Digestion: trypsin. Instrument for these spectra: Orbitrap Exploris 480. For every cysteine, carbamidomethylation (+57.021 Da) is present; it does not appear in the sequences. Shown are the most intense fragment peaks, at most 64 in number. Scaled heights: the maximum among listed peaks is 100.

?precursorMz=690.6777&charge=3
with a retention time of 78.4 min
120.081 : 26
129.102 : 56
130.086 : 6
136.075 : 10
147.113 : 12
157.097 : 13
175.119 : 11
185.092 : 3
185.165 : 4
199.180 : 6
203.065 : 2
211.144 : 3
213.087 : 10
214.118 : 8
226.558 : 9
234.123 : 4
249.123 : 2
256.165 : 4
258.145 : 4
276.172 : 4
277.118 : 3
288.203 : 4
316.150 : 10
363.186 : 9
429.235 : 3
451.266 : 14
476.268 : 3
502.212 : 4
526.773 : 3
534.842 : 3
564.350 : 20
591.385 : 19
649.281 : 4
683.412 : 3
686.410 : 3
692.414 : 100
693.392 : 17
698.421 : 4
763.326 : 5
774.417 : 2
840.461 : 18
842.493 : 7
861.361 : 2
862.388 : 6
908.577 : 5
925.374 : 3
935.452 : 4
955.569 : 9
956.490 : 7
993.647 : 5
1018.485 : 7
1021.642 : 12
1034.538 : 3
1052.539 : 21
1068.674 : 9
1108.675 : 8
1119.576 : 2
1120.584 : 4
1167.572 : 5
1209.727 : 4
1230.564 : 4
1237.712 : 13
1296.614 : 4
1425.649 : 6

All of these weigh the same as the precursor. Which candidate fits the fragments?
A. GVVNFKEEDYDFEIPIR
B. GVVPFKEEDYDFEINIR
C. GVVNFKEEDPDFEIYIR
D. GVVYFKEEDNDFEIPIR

Candidate C.

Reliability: very high, 99%
Explained peaks:
ion	m/z
a2	129.102
imm(F)	120.081
y8	1052.539
y4	564.350
y6	840.461
y5	693.392
y3	451.266
b2	157.097
y1	175.119
DP internal	213.087
imm(Y)	136.075
VN internal	214.118
b9	1018.485
y11	1425.649
y9	1167.572
FK internal	276.172
b11	1230.564
KE internal	258.145
y10	1296.614
y2	288.203
KEED internal	502.212
b3	256.165
FE internal	277.118
y8^2	526.773
y8-H2O	1034.538
DP-CO internal	185.092
b7	774.417
FE-CO internal	249.123